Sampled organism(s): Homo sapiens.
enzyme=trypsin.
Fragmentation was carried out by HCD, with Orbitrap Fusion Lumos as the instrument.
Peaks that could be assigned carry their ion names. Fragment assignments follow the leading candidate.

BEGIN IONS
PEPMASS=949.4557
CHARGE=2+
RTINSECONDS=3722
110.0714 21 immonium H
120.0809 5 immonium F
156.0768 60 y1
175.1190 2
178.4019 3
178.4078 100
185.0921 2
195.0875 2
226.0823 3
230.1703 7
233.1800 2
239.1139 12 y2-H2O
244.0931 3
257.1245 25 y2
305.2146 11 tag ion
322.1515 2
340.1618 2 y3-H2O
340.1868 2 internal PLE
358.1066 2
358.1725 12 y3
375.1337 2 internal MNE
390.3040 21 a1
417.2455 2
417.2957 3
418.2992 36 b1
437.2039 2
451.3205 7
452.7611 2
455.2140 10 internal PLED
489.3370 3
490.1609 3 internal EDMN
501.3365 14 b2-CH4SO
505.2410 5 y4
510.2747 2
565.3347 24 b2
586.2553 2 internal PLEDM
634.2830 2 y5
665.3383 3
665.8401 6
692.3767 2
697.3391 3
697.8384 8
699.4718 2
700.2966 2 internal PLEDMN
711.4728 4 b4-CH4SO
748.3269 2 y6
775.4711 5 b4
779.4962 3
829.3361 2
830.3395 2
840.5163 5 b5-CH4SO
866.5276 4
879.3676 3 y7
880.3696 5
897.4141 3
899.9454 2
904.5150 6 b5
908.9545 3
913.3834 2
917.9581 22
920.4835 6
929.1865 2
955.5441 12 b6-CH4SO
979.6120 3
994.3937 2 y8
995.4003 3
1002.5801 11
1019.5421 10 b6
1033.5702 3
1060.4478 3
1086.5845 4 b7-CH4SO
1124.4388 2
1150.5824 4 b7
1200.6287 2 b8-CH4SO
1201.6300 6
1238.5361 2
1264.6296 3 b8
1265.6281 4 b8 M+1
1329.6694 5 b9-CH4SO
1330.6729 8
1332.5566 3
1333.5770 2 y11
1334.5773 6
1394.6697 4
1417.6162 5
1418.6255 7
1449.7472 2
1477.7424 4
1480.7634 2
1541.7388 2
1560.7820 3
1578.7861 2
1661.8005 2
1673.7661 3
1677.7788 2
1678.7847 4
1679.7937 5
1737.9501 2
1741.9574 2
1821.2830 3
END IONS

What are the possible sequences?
{"[TMTpro]-IM[Oxidation]PLEDMNEFTTH": 0.99}

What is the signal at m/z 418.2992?
The signal at m/z 418.2992 corresponds to b1, namely the first residue (I), charge 1+.

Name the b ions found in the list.
b1, b2, b4, b5, b6, b7 and b8.